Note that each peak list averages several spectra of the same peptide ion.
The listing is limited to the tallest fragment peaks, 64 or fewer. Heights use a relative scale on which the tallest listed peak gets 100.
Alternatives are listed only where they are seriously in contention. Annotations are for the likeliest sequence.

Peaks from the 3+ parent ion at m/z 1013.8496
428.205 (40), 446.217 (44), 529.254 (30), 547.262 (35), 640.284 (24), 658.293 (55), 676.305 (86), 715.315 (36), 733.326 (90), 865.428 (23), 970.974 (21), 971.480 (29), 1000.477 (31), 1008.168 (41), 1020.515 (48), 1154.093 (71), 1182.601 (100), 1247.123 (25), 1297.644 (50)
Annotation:
970.974,y20^2
1020.515,y21^2 +V
1154.093,y24^2 +PAV
1182.601,y25^2 +G
1247.123,y26^2 +E
1297.644,y27^2 +T
446.217,b5
547.262,b6 +T
676.305,b7 +E
733.326,b8 +G
1000.477,b11 +PAV
428.205,b5-H2O
529.254,b6-H2O
658.293,b7-H2O
715.315,b8-H2O
1008.168,parent-NH3^3
971.480,y20^2+i
Proposed peptides:
#1 ASSTVTEGPAVVNSAPIADAATGSSPATTRPR - 0.60

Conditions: organism=Zea mays. These are CID spectra.